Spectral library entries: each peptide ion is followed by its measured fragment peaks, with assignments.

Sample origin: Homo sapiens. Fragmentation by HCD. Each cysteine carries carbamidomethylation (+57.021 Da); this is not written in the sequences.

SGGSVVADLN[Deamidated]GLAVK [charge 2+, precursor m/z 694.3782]
110.072;23
114.860;9
117.066;11 = a(2)
118.789;10
119.762;9
120.082;44
123.298;9
125.860;10
129.103;26 = y(1)-H2O
130.087;13 = y(1)-NH3
131.071;9
136.076;12
140.972;9
143.118;15 = internal VA-CO
145.061;21 = b(2)
145.877;9
147.114;37 = y(1)
148.969;11
158.093;13
162.792;10
164.102;9
171.114;15 = internal VA
171.149;16
173.129;31
175.120;18
178.889;10
186.125;10
187.108;12 = internal SV
187.259;10
188.108;23
195.302;10
202.083;61 = b(3)
215.141;9
226.120;13
226.173;9
244.095;30
246.183;15 = y(2)
256.130;12
261.121;18 = a(4)
271.105;95 = b(4)-H2O
276.097;10
278.177;23
279.146;28
283.143;14
284.109;9
286.141;27 = internal VAD
288.202;10
289.116;51 = b(4)
317.221;20 = y(3)
319.216;10
325.152;22
342.178;41
352.163;20
354.705;10
357.179;16 = internal N[Deamidated]GLA
358.209;9
360.191;35 = a(5)
365.523;10
370.174;79 = b(5)-H2O
377.182;15
388.185;19 = b(5)
389.073;9
389.945;10
391.261;15
394.565;9
399.227;12 = internal VADL
412.772;9
415.184;10 = internal ADLN[Deamidated]
419.255;9
430.305;14 = y(4)
472.208;13
474.713;10
480.879;9
484.055;9
487.326;51 = y(5)
555.285;11
563.287;11
569.265;9
585.290;17
602.356;16 = y(6)
612.182;9
656.330;27
684.364;15
698.366;10
715.439;22 = y(7)
755.397;16
760.219;9
772.588;9
817.439;10
830.465;41 = y(8)
901.506;96 = y(9)
944.449;12
984.898;9
1000.572;100 = y(10)
1012.917;10
1099.643;15 = y(11)
1100.485;9
1107.029;14
1220.636;9
1239.658;11
How sure: confident

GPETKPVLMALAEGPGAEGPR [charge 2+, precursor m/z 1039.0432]
127.086;6 = a(2)
129.102;13
136.075;1
155.082;11 = b(2)
158.095;1 = y(1)-NH3
175.119;2 = y(1)
185.092;2
212.139;3 = internal TK-H2O
213.088;2 = internal ET-H2O
227.103;3 = internal PE
230.150;18 = internal TK
231.098;7 = internal ET
236.839;2
256.129;1 = a(3)
265.542;1
266.113;3 = b(3)-H2O
278.745;1
284.124;16 = b(3)
329.194;10 = y(3)
340.151;7
341.147;2 = internal EGPG
357.178;6 = a(4)
367.161;10 = b(4)-H2O
376.150;2
385.172;23 = b(4)
386.169;1
439.256;2
455.975;1
477.251;2
495.257;9 = b(5)-H2O
513.270;11 = b(5)
683.349;3 = y(7)
740.369;20 = y(8)
822.472;8 = b(8)
846.961;7 = y(17)²⁺
869.413;10 = y(9)
870.433;2
897.983;3
940.449;14 = y(10)
953.513;7 = b(9)
1030.037;7 = p-H2O²⁺
1030.559;4
1053.532;11 = y(11)
1124.570;18 = y(12)
1137.634;7 = b(11)
1186.542;5
1187.559;7
1255.613;18 = y(13)
1368.708;12 = y(14)
1369.692;2
1468.755;3
1496.228;2
1546.841;2
1564.819;100 = y(16)
1692.900;3 = y(17)
How sure: confident